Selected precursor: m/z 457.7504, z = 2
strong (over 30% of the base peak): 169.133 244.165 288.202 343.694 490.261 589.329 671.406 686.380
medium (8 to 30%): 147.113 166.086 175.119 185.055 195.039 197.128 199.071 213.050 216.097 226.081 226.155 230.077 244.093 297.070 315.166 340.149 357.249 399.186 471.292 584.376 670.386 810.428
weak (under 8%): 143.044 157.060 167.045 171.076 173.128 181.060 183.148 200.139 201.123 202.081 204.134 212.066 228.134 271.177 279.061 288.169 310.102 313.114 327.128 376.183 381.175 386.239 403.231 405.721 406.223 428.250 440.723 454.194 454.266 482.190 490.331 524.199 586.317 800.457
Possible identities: {"NESINLPK": "99%"}
Formula: C39H67N11O14 | Share of listed intensity explained: 29% | Bond coverage: 7 of 7 | Protein match: Uncharacterized protein (B9G79_08115, A0A1Z3NDD5) | Location: 122-129 | Species: Bdellovibrio bacteriovorus | Residues whose order the peaks leave open: none
Assigned peaks: 244.165 y2; 671.406 y6; 216.097 a2; 315.166 SIN internal; 584.376 y5; 226.081 b2-H2O; 244.093 b2; 226.155 y2-H2O; 471.292 y4; 357.249 y3; 147.113 y1; 454.266 y4-NH3; 800.457 y7; 313.114 b3-H2O; 428.250 SINL internal
Another precursor seems to contribute: DNPVSDIR/2 at m/z 458.23, with 175.119 y1; 230.077 b2; 288.202 y2; 327.128 b3; 403.231 y3; 490.261 y4; 589.329 y5; 686.380 y6

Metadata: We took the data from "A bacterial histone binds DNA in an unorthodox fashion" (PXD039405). Recorded for this sample: organism: Bdellovibrio bacteriovorus; material: cells; extract: whole cell extract; method: Q Exactive, HCD, 120 min gradient. The proteins had been digested by trypsin. Fragmentation | HCD.